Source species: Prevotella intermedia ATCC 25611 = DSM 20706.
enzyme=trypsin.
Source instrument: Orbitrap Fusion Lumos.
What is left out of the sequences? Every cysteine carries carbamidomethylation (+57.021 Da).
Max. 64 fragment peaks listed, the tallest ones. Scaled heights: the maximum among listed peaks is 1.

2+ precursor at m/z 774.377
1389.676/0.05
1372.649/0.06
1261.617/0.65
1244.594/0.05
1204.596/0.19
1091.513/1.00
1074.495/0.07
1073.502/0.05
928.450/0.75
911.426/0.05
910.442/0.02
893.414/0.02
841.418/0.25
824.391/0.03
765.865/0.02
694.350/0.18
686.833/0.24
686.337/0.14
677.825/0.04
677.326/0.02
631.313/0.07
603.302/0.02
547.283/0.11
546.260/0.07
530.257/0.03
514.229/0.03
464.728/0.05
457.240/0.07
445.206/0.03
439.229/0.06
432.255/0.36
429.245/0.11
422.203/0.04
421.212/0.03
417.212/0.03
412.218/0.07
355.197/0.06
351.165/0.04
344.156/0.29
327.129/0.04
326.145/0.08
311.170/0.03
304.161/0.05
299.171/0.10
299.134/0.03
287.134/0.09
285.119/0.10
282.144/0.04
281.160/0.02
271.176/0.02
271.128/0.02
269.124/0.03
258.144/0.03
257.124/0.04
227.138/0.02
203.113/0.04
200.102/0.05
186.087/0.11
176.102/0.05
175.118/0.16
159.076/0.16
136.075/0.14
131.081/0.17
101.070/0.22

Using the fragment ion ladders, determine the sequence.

Taking the precursor at m/z 774.377 with its charge of 2+, we get a neutral mass of 1546.739 Da.

Beginning at water plus a proton (19.018), read the y ions from the C-terminus:
y1 175.118: +156.100 = R
y2 304.161: +129.043 = E
y3 432.255: +128.094 = K
y4 547.283: +115.028 = D
y5 694.350: +147.067 = F
y6 841.418: +147.068 = F
y7 928.450: +87.032 = S
y8 1091.513: +163.063 = Y
y9 1204.596: +113.083 = L/I
y10 1261.617: +57.021 = G
y11 1389.676: +128.059 = Q
From: last y ion; to: whole peptide (MH+); difference: 158.07 = possibly A + S, or G + T (order not shown)

b ions in order from the N-terminus, measured from a proton (1.007):
b2 159.076: +158.069 = possibly A + S, or G + T (order not shown)
b3 287.134: +128.058 = Q
b4 344.156: +57.022 = G
b5 457.240: +113.084 = L/I
b ion 1244.594: +787.354 = residues left unassigned
From the final b ion to the full peptide (MH+, water subtracted): 285.14 = possibly E + R, or V + W (order not shown)

Combined: [158.069]QGLYSFFDKER. These steps give only the mass of each gap. Mass does not tell L from I, so L stands for either.

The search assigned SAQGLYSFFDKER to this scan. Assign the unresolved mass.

SA accounts for the 158.069 gap (calc. 158.069).
Its calculated mass is 1546.742 Da, and the precursor gives 1546.739.

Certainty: almost certain, 99%
Interpreted peaks:
175.118 y1
304.161 y2
432.255 y3
547.283 y4
694.350 y5
841.418 y6
421.212 y6 2+
928.450 y7
464.728 y7 2+
1091.513 y8
546.260 y8 2+
1204.596 y9
1261.617 y10
631.313 y10 2+
1389.676 y11
159.076 b2
287.134 b3
344.156 b4
457.240 b5
1244.594 b11
530.257 y4-NH3
677.326 y5-NH3
824.391 y6-NH3
910.442 y7-H2O
911.426 y7-NH3
1073.502 y8-H2O
1074.495 y8-NH3
1372.649 y11-NH3
686.337 y11-H2O 2+
686.833 y11-NH3 2+
269.124 b3-H2O
326.145 b4-H2O
327.129 b4-NH3
439.229 b5-H2O
131.081 a2
429.245 a5
765.865 prec-NH3 2+
186.087 internal QG
200.102 internal AQ
257.124 internal AQG
258.144 internal KE
299.171 internal QGL
101.070 Imm-Q
136.075 Imm-Y